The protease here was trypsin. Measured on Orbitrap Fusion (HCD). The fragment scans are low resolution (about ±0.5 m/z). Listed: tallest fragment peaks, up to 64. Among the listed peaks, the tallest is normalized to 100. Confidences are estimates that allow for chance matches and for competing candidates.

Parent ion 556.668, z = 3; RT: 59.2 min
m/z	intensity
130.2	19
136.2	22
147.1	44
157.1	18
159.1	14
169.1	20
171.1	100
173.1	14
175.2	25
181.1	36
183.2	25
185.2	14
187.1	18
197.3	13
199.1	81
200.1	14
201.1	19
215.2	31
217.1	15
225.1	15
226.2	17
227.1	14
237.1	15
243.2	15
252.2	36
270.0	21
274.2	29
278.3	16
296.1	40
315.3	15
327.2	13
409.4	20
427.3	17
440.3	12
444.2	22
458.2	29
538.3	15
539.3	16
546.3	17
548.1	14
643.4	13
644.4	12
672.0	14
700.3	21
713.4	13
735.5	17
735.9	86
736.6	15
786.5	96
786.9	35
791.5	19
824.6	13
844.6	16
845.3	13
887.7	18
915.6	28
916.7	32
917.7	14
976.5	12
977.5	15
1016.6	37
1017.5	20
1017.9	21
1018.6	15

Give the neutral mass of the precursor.
Take the m/z, subtract 1.00728, multiply what remains by 3, and you get 1666.982 Da.

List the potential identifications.
PTAGLLRPAVHPPTIK
Est. probability: 99%
Competing matches: none close

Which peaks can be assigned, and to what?
y1 147.1 | a2 171.1 | y3^2+ or b2-H2O 181.1 | b2 199.1 | b3-H2O 252.2 | b3 270.0 | y5^2+ 278.3 | b4 327.2 | b5 or y4-H2O 440.3 | y4 458.2 | y13^2+ 700.3 | y14^2+ 735.9 | y15^2+ 786.5 | y7 791.5 | b10 976.5

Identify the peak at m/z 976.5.
The ion observed at m/z 976.5 is b10. It represents the first 10 residues (PTAGLLRPAV), charge 1+.

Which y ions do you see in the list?
y1, y4, y5, y7, y13, y14 and y15.

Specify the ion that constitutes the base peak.
The ion at m/z 171.1 is a2, corresponding to the first 2 residues (PT), charge 1+, minus CO.

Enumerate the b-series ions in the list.
b2, b3, b4 and b10.